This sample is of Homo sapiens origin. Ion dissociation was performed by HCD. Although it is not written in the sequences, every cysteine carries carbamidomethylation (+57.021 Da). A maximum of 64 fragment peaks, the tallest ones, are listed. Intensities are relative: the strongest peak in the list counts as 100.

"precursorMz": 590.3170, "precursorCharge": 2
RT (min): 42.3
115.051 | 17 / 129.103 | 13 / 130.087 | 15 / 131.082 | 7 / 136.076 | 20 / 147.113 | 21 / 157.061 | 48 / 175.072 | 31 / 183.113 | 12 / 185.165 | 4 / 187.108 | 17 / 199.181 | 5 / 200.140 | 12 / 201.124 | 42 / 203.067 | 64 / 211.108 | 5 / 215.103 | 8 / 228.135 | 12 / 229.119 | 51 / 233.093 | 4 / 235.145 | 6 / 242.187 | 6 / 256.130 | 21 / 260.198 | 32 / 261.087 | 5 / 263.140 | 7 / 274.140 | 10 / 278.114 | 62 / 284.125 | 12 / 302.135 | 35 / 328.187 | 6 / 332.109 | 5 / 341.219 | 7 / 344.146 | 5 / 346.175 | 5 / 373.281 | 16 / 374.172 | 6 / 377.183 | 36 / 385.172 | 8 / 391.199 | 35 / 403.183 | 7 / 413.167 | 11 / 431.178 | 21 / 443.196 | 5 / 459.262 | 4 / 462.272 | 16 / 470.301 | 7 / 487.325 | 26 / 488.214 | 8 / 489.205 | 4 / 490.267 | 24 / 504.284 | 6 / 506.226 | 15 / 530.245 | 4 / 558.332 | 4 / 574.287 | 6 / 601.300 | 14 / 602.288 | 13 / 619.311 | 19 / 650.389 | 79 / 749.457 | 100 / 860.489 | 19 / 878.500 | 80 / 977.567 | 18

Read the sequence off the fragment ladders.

Precursor (2+) at m/z 590.3170: neutral mass 1178.619 Da.

We read the y series from the C-terminus, starting from water plus a proton (19.018):
y1 147.113: +128.095 = K
y2 260.198: +113.085 = L/I
y3 373.281: +113.083 = L/I
y4 487.325: +114.044 = N
y5 650.389: +163.064 = Y
y6 749.457: +99.068 = V
y7 878.500: +129.043 = E
y8 977.567: +99.067 = V
Remainder from the last y ion to MH+: 202.06 = a gap, perhaps A + M, or D + S

For the b series, read from the N-terminus and start from a proton (1.007):
b2 203.067: +202.060 = a gap, perhaps A + M, or D + S
b3 302.135: +99.068 = V
b4 431.178: +129.043 = E
b5 530.245: +99.067 = V

Reading, N- to C-terminus: {202.060}VEVYNLLK (unresolved stretches are given as masses). Read L as L or I.

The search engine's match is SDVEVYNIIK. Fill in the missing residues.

SD weighs 202.059, for the gap of 202.060.
Peptide mass: 1178.618 Da (calculated).

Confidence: very strong
Peak labels:
y_1-H2O	129.103
y_1-NH3	130.087
Y immonium	136.076
y_1	147.113
a_2	175.072
DV-CO internal	187.108
NI-CO internal	200.140
VE-CO internal	201.124
b_2	203.067
VE-H2O internal	211.108
DV internal	215.103
NI internal	228.135
VE internal	229.119
VY-CO internal	235.145
y_2-H2O	242.187
y_2	260.198
VY internal	263.140
a_3	274.140
YN internal	278.114
b_3-H2O	284.125
b_3	302.135
VEV internal	328.187
NII internal	341.219
DVE internal	344.146
y_3	373.281
VYN internal	377.183
YNI internal	391.199
a_4	403.183
b_4-H2O	413.167
b_4	431.178
y_4-NH3	470.301
y_4	487.325
VYNI internal	490.267
YNII internal	504.284
EVYN internal	506.226
b_5	530.245
y_5	650.389
y_6	749.457
y_7-H2O	860.489
y_7	878.500
y_8	977.567